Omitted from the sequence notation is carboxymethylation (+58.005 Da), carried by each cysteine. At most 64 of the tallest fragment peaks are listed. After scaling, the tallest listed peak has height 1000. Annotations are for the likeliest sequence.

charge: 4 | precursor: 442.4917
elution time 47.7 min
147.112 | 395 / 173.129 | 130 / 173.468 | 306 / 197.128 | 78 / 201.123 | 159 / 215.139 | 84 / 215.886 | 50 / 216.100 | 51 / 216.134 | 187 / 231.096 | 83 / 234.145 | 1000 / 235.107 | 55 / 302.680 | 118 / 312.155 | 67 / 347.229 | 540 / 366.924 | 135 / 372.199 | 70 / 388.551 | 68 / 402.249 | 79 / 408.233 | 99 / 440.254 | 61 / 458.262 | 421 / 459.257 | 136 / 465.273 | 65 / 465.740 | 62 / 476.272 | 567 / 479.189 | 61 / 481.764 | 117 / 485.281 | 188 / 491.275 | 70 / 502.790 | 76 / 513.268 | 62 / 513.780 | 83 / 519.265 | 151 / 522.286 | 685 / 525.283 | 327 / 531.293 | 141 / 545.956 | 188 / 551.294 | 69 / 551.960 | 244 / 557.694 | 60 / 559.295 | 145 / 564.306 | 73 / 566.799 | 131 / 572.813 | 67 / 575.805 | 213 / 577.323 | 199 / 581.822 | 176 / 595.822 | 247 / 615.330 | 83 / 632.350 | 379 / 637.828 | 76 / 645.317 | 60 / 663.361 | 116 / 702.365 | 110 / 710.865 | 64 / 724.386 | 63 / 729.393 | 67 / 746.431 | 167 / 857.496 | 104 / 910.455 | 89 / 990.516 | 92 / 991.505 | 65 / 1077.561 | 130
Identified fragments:
| m/z | ion |
|---|---|
| 234.145 | y2+ |
| 522.286 | b9++ |
| 476.272 | y4+ |
| 347.229 | y3+ |
| 458.262 | y4-H2O+ |
| 147.112 | y1+ |
| 632.350 | b5+ |
| 595.822 | b10++ |
| 551.960 | y14+++ |
| 577.323 | y5+ |
| 485.281 | b4+ |
| 216.134 | y2-H2O+ |
| 201.123 | b2+ |
| 519.265 | int(SQRF) |
| 559.295 | y10-H2O++ |
| 173.129 | a2+ |
| 857.496 | b7+ |
| 910.455 | y8+ |
| 231.096 | int(TE) |
| 615.330 | b5-NH3+ |
| 637.828 | b11-NH3++ |
| 372.199 | int(SQR) |
| 312.155 | b3-NH3+ |
| 710.865 | b12++ |
| 724.386 | y6+ |
| 216.100 | int(SQ) |
Best match: LSQRFPKADFTEISK
ID confidence: 99%
Other possibilities: none
Chemical formula: C80H127N21O24; Calculated monoisotopic mass: 1765.9363 Da; Intensity explained: 61%; Measured neutral mass: 1765.938 Da; Residues whose order the peaks leave open: Q3-R4, P6-K7, A8-D9

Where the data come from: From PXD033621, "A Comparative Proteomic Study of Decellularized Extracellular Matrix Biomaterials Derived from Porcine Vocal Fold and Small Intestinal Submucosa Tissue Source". Biological source: Sus scrofa. Sample details: material: vocal fold; treatment: native (not decellularized). Digest: trypsin. The measurements were made on Orbitrap Fusion.